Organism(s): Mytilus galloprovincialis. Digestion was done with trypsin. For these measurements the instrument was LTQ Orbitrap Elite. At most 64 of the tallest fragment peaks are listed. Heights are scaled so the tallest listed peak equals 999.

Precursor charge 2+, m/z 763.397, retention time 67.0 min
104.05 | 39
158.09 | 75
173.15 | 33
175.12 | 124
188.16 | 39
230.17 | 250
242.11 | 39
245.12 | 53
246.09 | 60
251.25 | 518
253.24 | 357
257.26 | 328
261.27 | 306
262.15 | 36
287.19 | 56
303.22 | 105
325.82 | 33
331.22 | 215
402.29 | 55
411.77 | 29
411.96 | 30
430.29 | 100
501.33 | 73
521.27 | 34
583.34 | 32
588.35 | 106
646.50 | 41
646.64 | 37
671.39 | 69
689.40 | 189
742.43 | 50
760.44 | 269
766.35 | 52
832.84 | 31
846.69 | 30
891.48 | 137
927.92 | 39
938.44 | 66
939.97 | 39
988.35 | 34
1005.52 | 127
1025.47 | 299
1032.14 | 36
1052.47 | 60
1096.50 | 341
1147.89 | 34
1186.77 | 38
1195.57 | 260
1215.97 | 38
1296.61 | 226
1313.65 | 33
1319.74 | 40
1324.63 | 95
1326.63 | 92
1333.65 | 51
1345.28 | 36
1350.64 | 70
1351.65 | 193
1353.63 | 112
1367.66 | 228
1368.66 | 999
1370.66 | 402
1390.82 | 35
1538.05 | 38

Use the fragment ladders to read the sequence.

The neutral mass is 1524.779 Da for the 2+ precursor at m/z 763.397.

Here is the y series, read from the C-terminus and starting from water plus a proton (19.018):
y1 175.12: +156.10 = R
y2 262.15: +87.03 = S
y(n) 521.27: +259.12 = a gap that this step does not resolve
y(n) 766.35: +245.08 = a gap consistent with M + N
y(n) 938.44: +172.09 = a gap consistent with A + T
y(n) 1025.47: +87.03 = S
y(n) 1096.50: +71.03 = A
y(n) 1195.57: +99.07 = V
The whole peptide (MH+) lies 330.22 above the last y ion, matching T with the terminal +229.16

b series, N-terminal end first, starting from the mass of a proton (1.007):
b1 331.22: +330.21 = T with the terminal +229.16
b2 430.29: +99.07 = V
b3 501.33: +71.04 = A
b4 588.35: +87.02 = S
b5 689.40: +101.05 = T
b6 760.44: +71.04 = A
b7 891.48: +131.04 = M
b8 1005.52: +114.04 = N

These singly charged ions give only part of the sequence: (+229.16)-TVASTAMN<gap 259.12>SR.

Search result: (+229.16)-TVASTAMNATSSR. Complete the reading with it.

- ATS: calculated 259.117, observed 259.12
Its calculated mass is 1524.777 Da, and the precursor gives 1524.779.

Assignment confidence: firm
Assigned peaks:
m/z 175.12: y1
m/z 262.15: y2
m/z 521.27: y5
m/z 766.35: y7
m/z 938.44: y9
m/z 1025.47: y10
m/z 1096.50: y11
m/z 1195.57: y12
m/z 331.22: b1
m/z 430.29: b2
m/z 501.33: b3
m/z 588.35: b4
m/z 689.40: b5
m/z 760.44: b6
m/z 891.48: b7
m/z 1005.52: b8
m/z 158.09: y1-NH3
m/z 245.12: y2-NH3
m/z 671.39: b5-H2O
m/z 742.43: b6-H2O
m/z 1333.65: b12-H2O
m/z 303.22: a1
m/z 402.29: a2
m/z 104.05: Imm-M
m/z 230.17: tag ion